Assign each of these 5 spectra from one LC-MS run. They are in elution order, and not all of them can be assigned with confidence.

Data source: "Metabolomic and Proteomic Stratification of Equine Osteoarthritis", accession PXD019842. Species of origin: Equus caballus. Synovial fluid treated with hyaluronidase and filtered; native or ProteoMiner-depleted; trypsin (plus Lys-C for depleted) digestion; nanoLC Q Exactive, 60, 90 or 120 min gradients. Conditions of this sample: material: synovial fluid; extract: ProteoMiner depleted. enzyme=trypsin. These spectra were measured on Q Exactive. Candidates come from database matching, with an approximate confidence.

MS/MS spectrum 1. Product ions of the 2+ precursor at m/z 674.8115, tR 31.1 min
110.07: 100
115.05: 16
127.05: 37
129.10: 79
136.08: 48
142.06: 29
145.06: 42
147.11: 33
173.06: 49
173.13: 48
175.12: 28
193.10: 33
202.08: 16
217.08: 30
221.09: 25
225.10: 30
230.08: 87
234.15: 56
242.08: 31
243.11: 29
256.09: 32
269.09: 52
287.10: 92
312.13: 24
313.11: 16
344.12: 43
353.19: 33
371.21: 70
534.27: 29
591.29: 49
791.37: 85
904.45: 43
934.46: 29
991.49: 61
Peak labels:
ion	m/z
immonium H	110.07
GG internal	115.05
y(1)-18	129.10
immonium Y	136.08
a(2)	145.06
y(1)	147.11
b(2)	173.06
a(3)	202.08
HS internal	225.10
b(3)	230.08
y(2)	234.15
GGGA internal	243.11
b(4)-18	269.09
b(4)	287.10
y(3)-18	353.19
y(3)	371.21
y(4)	534.27
y(6)	791.37
y(7)	904.45
y(8)	991.49
Candidate: DGGGASLAE[Carbamidomethyl]YHSK
Estimated confidence: moderate, 65%

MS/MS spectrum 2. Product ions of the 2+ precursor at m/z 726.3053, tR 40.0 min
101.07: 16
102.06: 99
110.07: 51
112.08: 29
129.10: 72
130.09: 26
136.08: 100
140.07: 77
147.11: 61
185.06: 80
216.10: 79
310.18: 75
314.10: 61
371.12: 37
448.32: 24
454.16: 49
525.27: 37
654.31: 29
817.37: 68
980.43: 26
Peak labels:
ion	m/z
immonium Q	101.07
immonium E	102.06
y(1)-18	129.10
y(1)-17	130.09
immonium Y	136.08
y(1)	147.11
b(2)	185.06
SQ internal	216.10
y(2)	310.18
b(3)	314.10
b(4)	371.12
b(5)-18	454.16
y(4)	525.27
y(5)	654.31
y(6)	817.37
y(7)	980.43
Candidate: SN[Ammonia-loss]EGTYYESQYK
Estimated confidence: moderate, 75%

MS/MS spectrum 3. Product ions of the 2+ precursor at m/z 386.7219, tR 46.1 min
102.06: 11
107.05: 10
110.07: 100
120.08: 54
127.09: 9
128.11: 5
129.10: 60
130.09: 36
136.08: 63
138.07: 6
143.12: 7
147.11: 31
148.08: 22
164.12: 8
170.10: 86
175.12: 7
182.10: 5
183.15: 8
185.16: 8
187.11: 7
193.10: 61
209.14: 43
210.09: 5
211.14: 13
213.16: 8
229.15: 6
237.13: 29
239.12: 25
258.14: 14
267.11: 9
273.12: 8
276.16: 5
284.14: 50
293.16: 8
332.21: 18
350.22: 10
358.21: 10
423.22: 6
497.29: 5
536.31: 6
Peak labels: -
Candidate: no confident match

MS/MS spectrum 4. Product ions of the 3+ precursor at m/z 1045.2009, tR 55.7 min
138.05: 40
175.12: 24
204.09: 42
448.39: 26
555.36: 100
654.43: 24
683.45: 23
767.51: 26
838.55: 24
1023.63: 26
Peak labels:
ion	m/z
y(1)	175.12
y(5)	555.36
y(6)	654.43
y(7)	767.51
y(8)	838.55
y(10)	1023.63
Candidate: KLSSGSVSETQNFEQNTDGTGQAIVPIAVR
Estimated confidence: weak, 60%

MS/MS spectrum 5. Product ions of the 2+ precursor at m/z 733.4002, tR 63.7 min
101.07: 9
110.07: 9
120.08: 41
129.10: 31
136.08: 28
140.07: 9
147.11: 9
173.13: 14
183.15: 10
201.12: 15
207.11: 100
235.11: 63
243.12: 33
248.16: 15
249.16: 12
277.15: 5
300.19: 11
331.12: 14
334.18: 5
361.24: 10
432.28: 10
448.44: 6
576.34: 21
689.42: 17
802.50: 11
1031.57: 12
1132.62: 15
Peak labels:
ion	m/z
immonium F	120.08
y(1)-18	129.10
y(1)	147.11
VT-28 internal	173.13
VT internal	201.12
a(2)	207.11
b(2)	235.11
y(2)	248.16
TND internal	331.12
b(3)	334.18
y(3)	361.24
y(4)	432.28
y(6)	576.34
y(7)	689.42
y(8)	802.50
y(10)	1031.57
y(11)	1132.62
Candidate: SFVTNDLLGSALTK
Estimated confidence: very strong, 99%